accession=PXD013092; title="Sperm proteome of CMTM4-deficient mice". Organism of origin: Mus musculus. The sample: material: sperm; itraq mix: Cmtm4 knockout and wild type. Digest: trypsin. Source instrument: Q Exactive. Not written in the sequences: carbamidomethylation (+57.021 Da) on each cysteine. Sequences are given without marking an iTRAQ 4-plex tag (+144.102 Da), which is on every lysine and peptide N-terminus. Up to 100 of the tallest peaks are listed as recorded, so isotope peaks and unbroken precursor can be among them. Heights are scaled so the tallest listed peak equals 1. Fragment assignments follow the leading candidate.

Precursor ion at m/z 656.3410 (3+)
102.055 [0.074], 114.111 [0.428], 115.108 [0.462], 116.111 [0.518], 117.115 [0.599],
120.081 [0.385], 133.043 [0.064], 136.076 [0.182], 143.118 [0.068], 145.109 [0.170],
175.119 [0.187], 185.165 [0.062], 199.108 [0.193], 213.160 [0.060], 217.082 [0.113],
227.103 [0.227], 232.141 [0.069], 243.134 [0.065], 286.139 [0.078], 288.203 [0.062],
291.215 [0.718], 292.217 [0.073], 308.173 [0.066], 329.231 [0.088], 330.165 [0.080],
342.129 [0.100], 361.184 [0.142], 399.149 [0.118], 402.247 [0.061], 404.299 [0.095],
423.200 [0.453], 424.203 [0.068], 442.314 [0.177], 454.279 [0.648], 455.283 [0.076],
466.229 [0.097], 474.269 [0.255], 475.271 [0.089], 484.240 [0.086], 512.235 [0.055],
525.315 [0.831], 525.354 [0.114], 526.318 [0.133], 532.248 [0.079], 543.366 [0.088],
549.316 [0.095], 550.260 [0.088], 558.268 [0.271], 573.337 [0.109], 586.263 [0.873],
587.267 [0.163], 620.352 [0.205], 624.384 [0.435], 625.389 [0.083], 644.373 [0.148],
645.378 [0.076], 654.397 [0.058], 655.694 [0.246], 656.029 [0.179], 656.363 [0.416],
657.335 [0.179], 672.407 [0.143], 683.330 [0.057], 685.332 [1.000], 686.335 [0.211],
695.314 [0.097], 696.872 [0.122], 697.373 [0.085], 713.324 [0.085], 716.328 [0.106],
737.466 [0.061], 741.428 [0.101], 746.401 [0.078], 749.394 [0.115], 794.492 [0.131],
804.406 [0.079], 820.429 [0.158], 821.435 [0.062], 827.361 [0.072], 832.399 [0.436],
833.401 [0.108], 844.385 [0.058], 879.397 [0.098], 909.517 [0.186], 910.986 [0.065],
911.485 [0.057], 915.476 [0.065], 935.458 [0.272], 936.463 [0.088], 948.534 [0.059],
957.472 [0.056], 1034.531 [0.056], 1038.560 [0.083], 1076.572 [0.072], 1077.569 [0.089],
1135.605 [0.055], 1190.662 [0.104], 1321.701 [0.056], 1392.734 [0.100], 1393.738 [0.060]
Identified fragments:
m/z 175.119: y1
m/z 288.203: y2
m/z 402.247: y3
m/z 549.316: y4
m/z 620.352: y5
m/z 749.394: y6
m/z 820.429: y7
m/z 935.458: y8
m/z 1034.531: y9
m/z 329.231: b2
m/z 442.314: b3
m/z 543.366: b4
m/z 672.407: b5
m/z 525.354: b4-H2O
m/z 654.397: b5-H2O
m/z 915.476: b7-H2O
m/z 102.055: immonium E
m/z 120.081: immonium F
m/z 133.043: immonium C(cam)
m/z 145.109: tag ion
m/z 114.111: reporter
m/z 115.108: reporter
m/z 116.111: reporter
m/z 117.115: reporter
m/z 821.435: y7 isotope
m/z 936.463: y8 isotope
Candidates, best first: {"ALLTECTVDAEAFNLR": 0.99}
Elemental formula: C82[13C]3H139N22[15N]O28S
Calculated mass: 1965.9952 Da
Precursor mass error: +3.1 ppm
Cleavages seen: 13 of 15
From protein: Rabankyrin-5 (Ankfy1, Q810B6)
Taxon: Mus musculus
Observed mass: 1966.001 Da
Residues whose order the peaks leave open: A1-L2, C6-T7